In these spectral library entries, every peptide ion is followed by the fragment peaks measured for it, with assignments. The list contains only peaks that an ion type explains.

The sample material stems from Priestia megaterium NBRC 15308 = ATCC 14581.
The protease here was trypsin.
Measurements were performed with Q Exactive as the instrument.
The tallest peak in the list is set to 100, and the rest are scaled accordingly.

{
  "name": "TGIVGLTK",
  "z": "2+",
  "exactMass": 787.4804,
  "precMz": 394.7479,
  "peaks": [[72.081, 20, "immonium V"], [74.061, 50, "a1"], [84.081, 8, "immonium K-NH3"], [86.097, 100, "immonium L/I"], [129.102, 7, "y1-H2O"], [130.086, 4, "y1-NH3"], [131.081, 16, "a2"], [143.118, 6, "internal-GI-CO"], [147.113, 5, "y1"], [159.076, 16, "b2"], [171.113, 2, "internal-GI"], [185.165, 6, "internal-IV-CO"], [187.143, 3, "internal-LT-CO"], [197.127, 1, "internal-LT-H2O"], [213.160, 1, "internal-IV"], [215.138, 1, "internal-LT"], [230.150, 3, "y2-H2O"], [244.166, 1, "a3"], [248.160, 8, "y2"], [254.150, 2, "b3-H2O"], [270.181, 2, "internal-GIV"], [272.160, 5, "b3"], [361.244, 1, "y3"], [371.228, 1, "b4"], [418.265, 7, "y4"], [517.333, 6, "y5"]]
}
Chance of being right: 0.99

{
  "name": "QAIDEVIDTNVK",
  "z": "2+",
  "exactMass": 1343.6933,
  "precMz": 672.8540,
  "peaks": [[101.071, 16, "a1"], [129.102, 83, "y1-H2O"], [130.086, 52, "y1-NH3"], [147.113, 69, "y1"], [172.108, 37, "a2"], [182.092, 80, "b2-H2O"], [183.076, 30, "b2-NH3"], [200.103, 50, "b2"], [201.122, 18, "internal-ID-CO"], [216.097, 27, "internal-TN"], [217.081, 10, "internal-DT"], [229.118, 47, "internal-ID"], [245.076, 100, "internal-DE"], [246.180, 38, "y2"], [295.176, 12, "b3-H2O"], [296.159, 53, "b3-NH3"], [300.156, 21, "internal-AID"], [313.188, 13, "b3"], [315.166, 12, "internal-TNV"], [343.199, 16, "y3-NH3"], [344.142, 17, "internal-DEV"], [358.160, 11, "internal-IDE"], [410.202, 56, "b4-H2O"], [411.186, 23, "b4-NH3"], [461.271, 85, "y4"], [540.228, 12, "b5-NH3"], [576.298, 43, "y5"], [638.312, 11, "b6-H2O"], [689.382, 75, "y6"], [788.449, 18, "y7"], [1145.599, 13, "y10"]]
}
Chance of being right: 0.99